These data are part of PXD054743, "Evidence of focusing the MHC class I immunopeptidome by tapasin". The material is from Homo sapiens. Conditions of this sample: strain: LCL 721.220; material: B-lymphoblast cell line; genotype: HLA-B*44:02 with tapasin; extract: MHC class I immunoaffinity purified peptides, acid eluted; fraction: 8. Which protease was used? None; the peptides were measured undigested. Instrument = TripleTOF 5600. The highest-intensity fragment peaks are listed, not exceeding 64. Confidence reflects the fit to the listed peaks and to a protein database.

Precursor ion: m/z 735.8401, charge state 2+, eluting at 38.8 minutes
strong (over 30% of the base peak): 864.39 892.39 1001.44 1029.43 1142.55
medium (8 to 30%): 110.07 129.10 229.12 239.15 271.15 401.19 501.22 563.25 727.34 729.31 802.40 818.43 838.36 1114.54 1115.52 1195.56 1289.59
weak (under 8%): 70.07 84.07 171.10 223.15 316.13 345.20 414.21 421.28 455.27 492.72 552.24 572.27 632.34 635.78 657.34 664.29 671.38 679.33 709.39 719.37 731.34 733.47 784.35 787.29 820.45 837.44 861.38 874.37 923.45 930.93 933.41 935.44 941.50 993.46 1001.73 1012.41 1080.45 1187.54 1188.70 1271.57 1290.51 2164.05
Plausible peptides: {"AEEERNYHIFY": 0.90}
PTMs: none; Explained intensity: 49%; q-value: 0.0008; From protein: Unconventional myosin-Va (MYO5A, Q9Y4I1); Organism: Homo sapiens; Precursor neutral mass: 1469.666 Da; Order not fixed by the main ion series: A1-N6
Labelled peaks: {"729.31": "b(6)+", "892.39": "b(7)+", "1029.43": "b(8)+", "1142.55": "b(9)+", "1289.59": "b(10)+", "874.37": "b(7)-H2O+", "1012.41": "b(8)-NH3+", "563.25": "b(9)-NH3++", "1271.57": "b(10)-H2O+", "864.39": "a(7)+", "1001.44": "a(8)+", "414.21": "internal-YHI"}